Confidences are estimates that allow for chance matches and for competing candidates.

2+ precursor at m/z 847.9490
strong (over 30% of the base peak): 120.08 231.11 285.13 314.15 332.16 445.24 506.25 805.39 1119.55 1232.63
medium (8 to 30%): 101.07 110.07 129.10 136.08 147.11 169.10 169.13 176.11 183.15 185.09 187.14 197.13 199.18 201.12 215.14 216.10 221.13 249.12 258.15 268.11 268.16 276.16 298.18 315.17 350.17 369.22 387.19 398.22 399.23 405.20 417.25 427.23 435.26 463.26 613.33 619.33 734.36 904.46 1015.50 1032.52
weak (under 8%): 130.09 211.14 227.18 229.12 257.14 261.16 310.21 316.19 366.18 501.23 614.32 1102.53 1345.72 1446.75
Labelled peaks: 147.11 y1; 276.16 y2; 405.20 y3; 506.25 y4; 619.33 y5; 734.36 y6; 805.39 y7; 904.46 y8; 1032.52 y9; 1119.55 y10; 1232.63 y11; 1345.72 y12; 249.12 b2; 350.17 b3; 463.26 b4; 129.10 y1-H2O; 130.09 y1-NH3; 258.15 y2-H2O; 387.19 y3-H2O; 1015.50 y9-NH3; 1102.53 y10-NH3; 231.11 b2-H2O; 332.16 b3-H2O; 445.24 b4-H2O; 221.13 a2; 435.26 a4; 187.14 int(TL-CO); 197.13 int(TL-H2O); 199.18 int(LI-CO); 201.12 int(IS); 215.14 int(TL); 216.10 int(SQ); 227.18 int(LI); 229.12 int(DL); 298.18 int(TTL-H2O); 315.17 int(SQV); 316.19 int(TTL); 101.07 imm. Q; 120.08 imm. F
Leading candidate: FTTLISQVADLTEEK 99%
Mods: none
Theoretical neutral mass: 1693.8774 Da
Precursor mass error: +3.5 ppm
Share of listed intensity explained: 71%
Bond coverage: 13 of 14
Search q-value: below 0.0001
Organism: Drosophila melanogaster
Precursor neutral mass: 1693.883 Da

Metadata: The sample is from Drosophila melanogaster. Proteins were proteolysed with trypsin. The fragmentation method was HCD, and the measurements were made on Q Exactive.